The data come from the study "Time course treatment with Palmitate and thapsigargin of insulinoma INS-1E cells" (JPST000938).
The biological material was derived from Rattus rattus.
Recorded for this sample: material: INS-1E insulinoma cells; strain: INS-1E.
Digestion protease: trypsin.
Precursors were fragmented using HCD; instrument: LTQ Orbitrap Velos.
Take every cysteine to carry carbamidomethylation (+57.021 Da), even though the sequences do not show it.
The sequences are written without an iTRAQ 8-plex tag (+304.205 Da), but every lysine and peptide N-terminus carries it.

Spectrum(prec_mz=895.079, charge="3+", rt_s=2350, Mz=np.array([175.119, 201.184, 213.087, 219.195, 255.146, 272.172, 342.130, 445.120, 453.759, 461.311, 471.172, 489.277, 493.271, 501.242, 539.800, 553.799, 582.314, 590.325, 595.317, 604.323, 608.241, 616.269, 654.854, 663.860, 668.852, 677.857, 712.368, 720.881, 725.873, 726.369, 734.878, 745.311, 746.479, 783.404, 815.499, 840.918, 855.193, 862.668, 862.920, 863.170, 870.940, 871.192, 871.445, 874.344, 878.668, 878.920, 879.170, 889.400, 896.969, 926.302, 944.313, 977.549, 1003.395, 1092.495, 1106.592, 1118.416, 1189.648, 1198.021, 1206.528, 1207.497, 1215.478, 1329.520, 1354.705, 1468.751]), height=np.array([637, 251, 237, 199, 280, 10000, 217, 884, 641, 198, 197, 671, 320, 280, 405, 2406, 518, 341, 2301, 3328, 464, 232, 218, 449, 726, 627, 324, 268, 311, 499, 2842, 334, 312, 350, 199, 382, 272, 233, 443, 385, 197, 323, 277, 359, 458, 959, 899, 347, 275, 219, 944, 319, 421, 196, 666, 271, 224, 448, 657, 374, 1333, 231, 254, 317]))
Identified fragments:
| m/z | ion |
|---|---|
| 175.119 | y1+ |
| 272.172 | y2+ |
| 501.242 | y4+ |
| 616.269 | y5+ |
| 745.311 | y6+ |
| 874.344 | y7+ |
| 1003.395 | y8+ |
| 1118.416 | y9+ |
| 1215.478 | y10+ |
| 608.241 | y10++ |
| 1329.520 | y11+ |
| 461.311 | b1+ |
| 746.479 | b4+ |
| 453.759 | b5++ |
| 977.549 | b6+ |
| 489.277 | b6++ |
| 1106.592 | b7+ |
| 553.799 | b7++ |
| 604.323 | b8++ |
| 1354.705 | b9+ |
| 677.857 | b9++ |
| 1468.751 | b10+ |
| 734.878 | b10++ |
| 783.404 | b11++ |
| 840.918 | b12++ |
| 1206.528 | b18++ |
| 255.146 | y2-NH3+ |
| 595.317 | b8-H2O++ |
| 668.852 | b9-H2O++ |
| 725.873 | b10-H2O++ |
| 726.369 | b10-NH3++ |
| 1198.021 | b18-NH3++ |
| 889.400 | precursor-NH3+++ |
| 213.087 | internal PD |
| 342.130 | internal PDE |
| 471.172 | internal PDEE |
Call: RVSVCAETFNPDEEEDNDPR (confident, 99%)
Elemental formula: C103[13C]7H171N32[15N]O43S
Matched intensity: 76%